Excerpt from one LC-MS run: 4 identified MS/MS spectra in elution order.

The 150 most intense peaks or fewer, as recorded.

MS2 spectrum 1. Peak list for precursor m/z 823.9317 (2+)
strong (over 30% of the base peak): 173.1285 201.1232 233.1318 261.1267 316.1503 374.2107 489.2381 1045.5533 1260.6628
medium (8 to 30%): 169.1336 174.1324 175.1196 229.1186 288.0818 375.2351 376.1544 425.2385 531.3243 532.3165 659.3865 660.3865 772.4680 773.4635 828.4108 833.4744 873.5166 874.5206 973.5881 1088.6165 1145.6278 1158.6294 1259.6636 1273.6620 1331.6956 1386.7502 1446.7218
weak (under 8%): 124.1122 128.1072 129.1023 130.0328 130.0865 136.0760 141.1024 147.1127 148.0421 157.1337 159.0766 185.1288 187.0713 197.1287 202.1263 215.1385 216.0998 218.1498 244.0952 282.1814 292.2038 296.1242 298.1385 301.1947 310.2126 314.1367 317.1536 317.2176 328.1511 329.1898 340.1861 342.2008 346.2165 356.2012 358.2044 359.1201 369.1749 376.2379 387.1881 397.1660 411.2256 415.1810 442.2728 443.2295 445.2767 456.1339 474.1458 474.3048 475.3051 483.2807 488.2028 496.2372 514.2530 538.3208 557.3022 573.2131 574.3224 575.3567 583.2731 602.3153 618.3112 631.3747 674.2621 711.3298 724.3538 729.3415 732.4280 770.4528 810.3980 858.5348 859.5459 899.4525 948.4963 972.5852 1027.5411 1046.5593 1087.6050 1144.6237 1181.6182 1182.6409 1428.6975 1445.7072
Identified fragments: 147.1127 y1 +K | 218.1498 y2 +A | 317.2176 y3 +V | 445.2767 y4 +Q | 631.3747 y6 +VS | 732.4280 y7 +T | 833.4744 y8 +T | 948.4963 y9 +D | 1045.5533 y10 +P | 1158.6294 y11 +L | 1273.6620 y12 +D | 1386.7502 y13 +I | 261.1267 b2 +M[+15.9949]I | 374.2107 b3 +I | 489.2381 b4 +D | 602.3153 b5 +L | 129.1023 y1-H2O | 130.0865 y1-NH3 | 201.1232 y2-NH3 | 358.2044 y7-NH3 2+ | 1027.5411 y10-H2O | 197.1287 b2-CH4SO | 310.2126 b3-CH4SO | 356.2012 b3-H2O | 425.2385 b4-CH4SO | 538.3208 b5-CH4SO | 233.1318 a2 | 346.2165 a3 | 574.3224 a5 | 216.0998 internal SQ | 229.1186 internal ID | 296.1242 internal PDT-H2O | 314.1367 internal PDT | 342.2008 internal IID | 415.1810 internal PDTT | 514.2530 internal PDTTV | 202.1263 y2-NH3 isotope | 1046.5593 y10 isotope
Candidate: M[+15.9949]IIDLPDTTVSQVAK (90%)
Chemical formula: C71H123N17O25S

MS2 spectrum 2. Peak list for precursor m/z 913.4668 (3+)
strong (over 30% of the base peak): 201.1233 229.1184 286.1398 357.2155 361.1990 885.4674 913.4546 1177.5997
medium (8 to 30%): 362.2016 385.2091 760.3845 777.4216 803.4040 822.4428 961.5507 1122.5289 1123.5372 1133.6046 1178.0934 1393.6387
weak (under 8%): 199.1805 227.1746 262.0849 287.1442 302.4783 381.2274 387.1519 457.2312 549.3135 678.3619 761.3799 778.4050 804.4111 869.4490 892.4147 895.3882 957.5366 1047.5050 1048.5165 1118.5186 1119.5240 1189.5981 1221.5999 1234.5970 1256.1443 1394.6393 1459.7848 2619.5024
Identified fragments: 549.3135 y4 | 678.3619 y5 +E | 777.4216 y6 +V | 961.5507 y8 +AL | 1133.6046 y10 +GD | 1459.7848 y14 | 1177.5997 y21 2+ | 229.1184 b2 +VE | 286.1398 b3 +G | 385.2091 b4 +V | 1393.6387 b13 | 803.4040 b15 2+ +LV | 760.3845 y6-NH3 | 201.1233 a2 | 357.2155 a4 | 287.1442 b3 isotope | 1178.0934 y21 2+ isotope | 1394.6393 b13 isotope
Candidate: VEGVPAYEYRDGGLVGDALVEQFVR (90%)
Chemical formula: C123H188N32O39

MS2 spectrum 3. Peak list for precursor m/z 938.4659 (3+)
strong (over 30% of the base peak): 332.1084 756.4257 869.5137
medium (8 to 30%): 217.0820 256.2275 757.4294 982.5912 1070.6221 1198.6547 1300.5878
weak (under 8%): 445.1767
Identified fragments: 756.4257 y6 | 869.5137 y7 +L | 982.5912 y8 +I | 1198.6547 y10 +ES | 217.0820 b2 +TD | 332.1084 b3 +D | 1300.5878 b12 | 757.4294 y6 isotope
Candidate: TDDLGEDDLRAVWEESILPLLEER (90%)
Chemical formula: C122H193N31O45

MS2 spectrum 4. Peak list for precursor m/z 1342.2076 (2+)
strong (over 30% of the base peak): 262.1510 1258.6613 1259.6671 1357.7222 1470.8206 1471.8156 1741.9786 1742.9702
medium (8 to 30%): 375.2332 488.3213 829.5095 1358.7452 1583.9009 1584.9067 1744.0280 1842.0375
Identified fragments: 262.1510 y2 +SR | 375.2332 y3 +I | 488.3213 y4 +L | 829.5095 y7 +DIL | 1258.6613 y11 | 1357.7222 y12 +V | 1470.8206 y13 +L | 1583.9009 y14 +L | 1741.9786 y16 +SA | 1259.6671 y11 isotope | 1471.8156 y13 isotope | 1584.9067 y14 isotope
Candidate: LNEEDELVSALLVNAEDDILLISR (90%)
Chemical formula: C116H195N29O43

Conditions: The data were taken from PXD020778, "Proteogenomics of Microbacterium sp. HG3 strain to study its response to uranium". The sample comes from Microbacterium sp. The study examines the proteome of Microbacterium sp. HG3 exposed to 10 µM uranyl nitrate compared with unexposed control cultures. Samples were taken 30 min, 4 h and 24 h after exposure, and spectra were searched against a protein database derived from the strain's complete genome. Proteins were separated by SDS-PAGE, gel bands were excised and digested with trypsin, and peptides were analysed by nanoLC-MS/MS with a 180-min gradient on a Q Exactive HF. Recorded for this sample: strain: HG3. Digestion of the proteins employed trypsin. Spectra from Q Exactive HF.